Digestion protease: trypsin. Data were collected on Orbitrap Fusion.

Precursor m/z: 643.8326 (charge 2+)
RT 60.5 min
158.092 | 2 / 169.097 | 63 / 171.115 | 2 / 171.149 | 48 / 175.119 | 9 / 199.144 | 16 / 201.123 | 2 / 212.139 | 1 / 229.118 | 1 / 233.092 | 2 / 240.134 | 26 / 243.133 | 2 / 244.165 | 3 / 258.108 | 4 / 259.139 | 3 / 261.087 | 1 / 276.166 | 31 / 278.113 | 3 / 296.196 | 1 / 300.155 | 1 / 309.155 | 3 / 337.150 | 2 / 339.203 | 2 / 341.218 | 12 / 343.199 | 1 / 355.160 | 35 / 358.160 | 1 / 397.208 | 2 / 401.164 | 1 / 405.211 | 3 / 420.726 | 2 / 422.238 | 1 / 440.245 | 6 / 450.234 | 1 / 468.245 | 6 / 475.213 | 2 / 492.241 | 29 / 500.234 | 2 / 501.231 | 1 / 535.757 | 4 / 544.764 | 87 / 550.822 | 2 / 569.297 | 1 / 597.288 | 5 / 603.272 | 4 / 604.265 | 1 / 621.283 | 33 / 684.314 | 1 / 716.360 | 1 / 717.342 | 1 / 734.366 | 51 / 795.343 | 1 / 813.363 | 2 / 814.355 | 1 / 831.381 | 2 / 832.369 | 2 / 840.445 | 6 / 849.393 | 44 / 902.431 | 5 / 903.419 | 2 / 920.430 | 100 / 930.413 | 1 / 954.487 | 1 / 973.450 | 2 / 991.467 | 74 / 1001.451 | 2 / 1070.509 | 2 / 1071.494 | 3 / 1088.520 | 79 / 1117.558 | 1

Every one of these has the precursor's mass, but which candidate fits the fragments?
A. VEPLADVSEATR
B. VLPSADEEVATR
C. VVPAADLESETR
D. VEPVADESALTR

Candidate C. Compare the matched b and y ions: 3 for A, 2 for B, 13 for C and 3 for D.

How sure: 0.99
Peaks accounted for:
  158.092 y1-NH3
  169.097 int(PA)
  171.149 a2
  175.119 y1
  199.144 b2
  201.123 int(DL-CO)
  229.118 int(DL)
  240.134 int(PAA)
  243.133 int(LE)
  258.108 int(AAD)
  259.139 y2-NH3
  276.166 y2
  296.196 b3
  300.155 int(ADL)
  339.203 int(VPAA)
  355.160 int(PAAD)
  358.160 int(DLE)
  405.211 y3
  468.245 int(PAADL)
  475.213 y4-NH3
  492.241 y4
  535.757 y10-H2O^2
  544.764 y10^2
  597.288 int(PAADLE)
  603.272 y5-H2O
  621.283 y5
  716.360 y6-H2O
  717.342 y6-NH3
  734.366 y6
  831.381 y7-H2O
  832.369 y7-NH3
  849.393 y7
  920.430 y8
  973.450 y9-H2O
  991.467 y9
  1070.509 y10-H2O
  1071.494 y10-NH3
  1088.520 y10
Probable co-eluting peptide: AVYNPTSDVPPK, 2+, precursor 644.34. Ions: y2 244.165, y3 341.218, y8 840.445, y9 954.487, y10 1117.558